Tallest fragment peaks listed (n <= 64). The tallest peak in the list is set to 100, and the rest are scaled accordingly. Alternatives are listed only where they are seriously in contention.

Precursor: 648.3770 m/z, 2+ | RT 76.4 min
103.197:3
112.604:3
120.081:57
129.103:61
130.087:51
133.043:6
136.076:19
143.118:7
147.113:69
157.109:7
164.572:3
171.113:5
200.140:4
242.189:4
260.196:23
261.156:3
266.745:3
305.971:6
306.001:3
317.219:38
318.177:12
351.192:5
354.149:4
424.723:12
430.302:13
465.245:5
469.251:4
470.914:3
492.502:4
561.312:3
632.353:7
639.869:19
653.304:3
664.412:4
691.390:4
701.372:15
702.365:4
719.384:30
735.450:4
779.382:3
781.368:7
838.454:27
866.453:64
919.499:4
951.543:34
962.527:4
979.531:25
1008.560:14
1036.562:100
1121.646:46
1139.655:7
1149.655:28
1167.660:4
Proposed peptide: RYAGIASFLGLK - almost certain
Mods: none; Theoretical neutral mass: 1294.7398 Da; Mass error: -0.2 ppm; Share of listed intensity explained: 89%; Bonds covered: 8 of 11; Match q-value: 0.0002; Source protein: Aldehyde-alcohol dehydrogenase (adhE1, Q184F6); Taxon: Clostridioides difficile; Precursor neutral mass: 1294.739 Da; Order taken from the database: Y2-I5
Annotated peaks: {"147.113": "y1", "260.196": "y2", "317.219": "y3", "430.302": "y4", "664.412": "y6", "735.450": "y7", "1139.655": "y11", "561.312": "b5", "632.353": "b6", "719.384": "b7", "866.453": "b8", "979.531": "b9", "1036.562": "b10", "1149.655": "b11", "129.103": "y1-H2O", "130.087": "y1-NH3", "242.189": "y2-H2O", "1121.646": "y11-H2O", "701.372": "b7-H2O", "702.365": "b7-NH3", "351.192": "b7-H2O^2+", "424.723": "b8-H2O^2+", "962.527": "b9-NH3", "691.390": "a7", "838.454": "a8", "951.543": "a9", "1008.560": "a10", "639.869": "precursor-NH3^2+", "143.118": "int GI-CO", "171.113": "int GI", "120.081": "F immonium", "136.076": "Y immonium"}

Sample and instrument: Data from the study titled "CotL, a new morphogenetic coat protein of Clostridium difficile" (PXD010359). This one is from Clostridioides difficile 630. Spore protein pellets in 8 M urea/100 mM NH4HCO3, sonicated, reduced (TCEP), alkylated (iodoacetamide), digested with Lys-C then trypsin, C18 desalted; nLC-1000 coupled to Q Exactive HF, DDA. Sample details: strain: 630; material: spores; extract: total spore proteins, urea 8 M. Digestion of the proteins employed trypsin. Spectra were recorded on Q Exactive HF using HCD fragmentation.